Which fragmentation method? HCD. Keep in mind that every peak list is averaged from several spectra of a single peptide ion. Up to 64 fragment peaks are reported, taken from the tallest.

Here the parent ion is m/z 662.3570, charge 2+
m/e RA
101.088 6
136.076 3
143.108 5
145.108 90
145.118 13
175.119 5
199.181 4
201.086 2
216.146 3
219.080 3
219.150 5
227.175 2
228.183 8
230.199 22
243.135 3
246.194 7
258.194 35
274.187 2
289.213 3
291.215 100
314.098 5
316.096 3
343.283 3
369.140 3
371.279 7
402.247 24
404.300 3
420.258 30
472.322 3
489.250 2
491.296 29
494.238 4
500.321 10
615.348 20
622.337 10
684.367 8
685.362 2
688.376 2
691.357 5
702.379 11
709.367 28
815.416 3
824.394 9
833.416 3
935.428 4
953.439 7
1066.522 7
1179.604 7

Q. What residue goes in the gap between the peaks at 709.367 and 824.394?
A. The residue mass of aspartate (D) is 115.027, which matches the gap of 115.027.

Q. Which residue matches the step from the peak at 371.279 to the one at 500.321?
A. Observed difference: 129.042. Matching residue: glutamate (E). Residue mass: 129.043.

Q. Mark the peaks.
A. 291.215 -> y1 +K(itraq4), 420.258 -> y2 +E, 491.296 -> y3 +A, 622.337 -> y4 +M, 709.367 -> y5 +S, 824.394 -> y6 +D, 953.439 -> y7 +E, 1066.522 -> y8 +L, 258.194 -> b1 +(itraq4)-L, 371.279 -> b2 +L, 500.321 -> b3 +E, 615.348 -> b4 +D, 702.379 -> b5 +S, 833.416 -> b6 +M, 274.187 -> y1-NH3, 402.247 -> y2-H2O, 691.357 -> y5-H2O, 935.428 -> y7-H2O, 684.367 -> b5-H2O, 815.416 -> b6-H2O, 230.199 -> a1, 343.283 -> a2, 472.322 -> a3, 201.086 -> int(AE), 219.080 -> int(SM), 243.135 -> int(LE), 145.108 -> tag ion, 685.362 -> b5-H2O isotope

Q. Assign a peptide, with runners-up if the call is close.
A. (itraq4)-LLEDSMAEK(itraq4) [99%]

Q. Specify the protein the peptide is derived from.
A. Chaperone protein ClpC1, chloroplastic (CLPC1, Q9FI56), residues 875 to 883 (shared; other genes: 1).

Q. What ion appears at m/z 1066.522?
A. Identity of m/z 1066.522: y8 - the last 8 residues (LEDSMAEK), charge 1+.

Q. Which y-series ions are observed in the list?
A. y1, y2, y3, y4, y5, y6, y7 and y8.

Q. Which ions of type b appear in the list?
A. b1, b2, b3, b4, b5 and b6.